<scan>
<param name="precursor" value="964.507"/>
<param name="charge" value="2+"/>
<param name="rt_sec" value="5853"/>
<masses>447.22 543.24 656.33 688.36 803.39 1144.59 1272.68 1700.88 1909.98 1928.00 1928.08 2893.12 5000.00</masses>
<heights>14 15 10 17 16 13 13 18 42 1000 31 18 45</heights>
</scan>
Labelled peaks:
* 447.22 = y5
* 688.36 = y7
* 803.39 = y8
* 1144.59 = y11
* 1272.68 = y12
* 1700.88 = y16
* 543.24 = b5
* 656.33 = b6
* 1928.00 = precursor
Shortlist:
  NLADEIKDLIDQLGEGGK [0.90]
Mods: none | Theoretical neutral mass: 1926.9898 Da | Cleavages seen: 7 of 17 | Precursor neutral mass: 1926.999 Da | Residues whose order the peaks leave open: N1-L2, A3-E5, D8-I10, Q12-L13, G14-K18

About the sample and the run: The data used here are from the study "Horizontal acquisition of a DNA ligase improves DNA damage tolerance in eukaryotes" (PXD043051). Sample organism: Adineta vaga. Recorded for this sample: material: whole animal soluble protein extract. Digest: trypsin. Mass spectrometer: timsTOF Pro.